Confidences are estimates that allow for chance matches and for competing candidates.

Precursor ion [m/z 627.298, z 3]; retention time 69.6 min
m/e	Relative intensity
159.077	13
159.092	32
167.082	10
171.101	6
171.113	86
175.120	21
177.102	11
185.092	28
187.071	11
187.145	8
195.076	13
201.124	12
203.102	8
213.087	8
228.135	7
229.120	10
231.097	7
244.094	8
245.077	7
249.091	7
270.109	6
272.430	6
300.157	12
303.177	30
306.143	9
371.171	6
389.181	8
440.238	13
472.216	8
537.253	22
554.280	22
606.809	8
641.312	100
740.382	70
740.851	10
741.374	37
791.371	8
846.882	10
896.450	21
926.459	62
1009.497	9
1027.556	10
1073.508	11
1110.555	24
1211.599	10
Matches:
1. AVETGFTTM[Oxidation]WVSNHGAR: confident, 99%
Calculated mass: 1878.8683 Da
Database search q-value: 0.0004
From protein: L-lactate dehydrogenase (THAPSDRAFT_3353, B8BXJ5)
Measured neutral mass: 1878.872 Da
Explained peaks: 175.12 is y1 | 303.18 is y3 | 440.24 is y4 | 554.28 is y5 | 641.31 is y6 | 740.38 is y7 | 926.46 is y8 | 537.25 is y9^2 | 171.11 is b2 | 300.16 is b3 | 1009.50 is y9-CH4SO | 1211.60 is y11-CH4SO | 846.88 is y15-NH3^2 | 159.08 is int TG | 185.09 is int TT-H2O | 201.12 is int VE-CO | 203.10 is int TT | 213.09 is int ET-H2O | 229.12 is int VE | 231.10 is int ET | 249.09 is int TM[Oxidation] | 306.14 is int TGF | 159.09 is imm W

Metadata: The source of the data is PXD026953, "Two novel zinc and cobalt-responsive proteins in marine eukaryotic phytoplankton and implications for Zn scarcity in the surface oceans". Sample details: organism: Thalassiosira pseudonana; strain: CCMP1335; material: whole cells; treatment: cobalt added (no zinc); time: log phase; medium: EDTA-buffered trace metal seawater medium. Digestion of the proteins employed trypsin. MS/MS acquired on Q Exactive.